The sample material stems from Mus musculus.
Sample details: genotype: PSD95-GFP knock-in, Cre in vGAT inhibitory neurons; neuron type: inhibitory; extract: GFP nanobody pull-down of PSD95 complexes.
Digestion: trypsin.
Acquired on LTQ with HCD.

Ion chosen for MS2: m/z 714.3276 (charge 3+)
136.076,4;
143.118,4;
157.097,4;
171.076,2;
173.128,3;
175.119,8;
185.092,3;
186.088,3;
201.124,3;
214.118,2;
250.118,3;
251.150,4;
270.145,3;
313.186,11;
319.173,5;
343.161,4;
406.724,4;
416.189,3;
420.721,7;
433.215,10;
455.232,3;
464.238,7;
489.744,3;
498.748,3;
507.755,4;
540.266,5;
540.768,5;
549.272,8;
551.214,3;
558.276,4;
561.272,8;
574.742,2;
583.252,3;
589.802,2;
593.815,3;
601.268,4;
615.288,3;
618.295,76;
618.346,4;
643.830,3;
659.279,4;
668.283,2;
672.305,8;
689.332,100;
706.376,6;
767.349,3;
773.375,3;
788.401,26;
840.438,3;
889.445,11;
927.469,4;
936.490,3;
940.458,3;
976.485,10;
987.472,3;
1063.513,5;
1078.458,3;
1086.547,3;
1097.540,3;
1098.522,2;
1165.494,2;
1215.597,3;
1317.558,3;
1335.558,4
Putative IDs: {"SC(+47.98)PSKLHNYSSTVAGQNSGR": "low"}
Peak labels: 136.08 is immonium Y, 157.10 is internal PS-28, 173.13 is internal TV-28, 175.12 is y1, 185.09 is internal PS, 186.09 is internal GQ, 201.12 is internal TV, 251.15 is internal LH, 313.19 is internal PSK, 319.17 is y3, 416.19 is y4-17, 433.22 is y4, 551.21 is b5, 561.27 is y5, 574.74 is b10-17^2, 583.25 is b10^2, 601.27 is y6-17, 618.30 is y6, 668.28 is b12-18^2, 672.31 is y7-17, 689.33 is y7, 788.40 is y8, 889.45 is y9, 976.49 is y10, 1063.51 is y11, 1078.46 is b9, 1165.49 is b10, 1335.56 is b12-18